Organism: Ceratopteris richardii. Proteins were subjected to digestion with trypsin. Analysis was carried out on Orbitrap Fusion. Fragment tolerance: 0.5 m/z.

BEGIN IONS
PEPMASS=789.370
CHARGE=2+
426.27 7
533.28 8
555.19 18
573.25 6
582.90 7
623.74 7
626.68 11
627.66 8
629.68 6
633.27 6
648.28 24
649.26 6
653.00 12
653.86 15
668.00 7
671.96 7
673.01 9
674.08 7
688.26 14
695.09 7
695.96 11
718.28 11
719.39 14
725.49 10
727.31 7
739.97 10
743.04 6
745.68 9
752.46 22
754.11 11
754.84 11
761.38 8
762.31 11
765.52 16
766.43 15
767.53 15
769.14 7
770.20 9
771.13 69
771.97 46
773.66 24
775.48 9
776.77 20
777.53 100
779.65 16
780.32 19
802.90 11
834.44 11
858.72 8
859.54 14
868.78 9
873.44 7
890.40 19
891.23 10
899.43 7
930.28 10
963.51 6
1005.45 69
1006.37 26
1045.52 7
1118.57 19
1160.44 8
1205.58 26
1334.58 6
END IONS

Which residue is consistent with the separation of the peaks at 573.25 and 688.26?
The separation is 115.01, consistent with aspartate (D) at residue mass 115.03.

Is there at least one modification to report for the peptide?
No reportable modification.

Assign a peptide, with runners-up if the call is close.
SGVESIDLEDDGSVR 99%

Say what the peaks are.
533.28: y5
555.19: b6-H2O
573.25: b6
648.28: y6
649.26: y6 13C
668.00: y12++
688.26: b7
777.53: y7
780.32: precursor-H2O++
873.44: y8-NH3
890.40: y8
891.23: y8 13C
1005.45: y9
1006.37: y9 13C
1045.52: b10
1118.57: y10
1160.44: b11
1205.58: y11
1334.58: y12

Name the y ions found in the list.
y5, y6, y7, y8, y9, y10, y11 and y12.

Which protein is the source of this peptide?
polyribonucleotide nucleotidyltransferase (KP509_07G039700, A0A8T2UBI6), residues 729 to 743.

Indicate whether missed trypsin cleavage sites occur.
No, none.

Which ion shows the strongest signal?
What appears at m/z 777.53 is y7, namely the last 7 residues (EDDGSVR), charge 1+.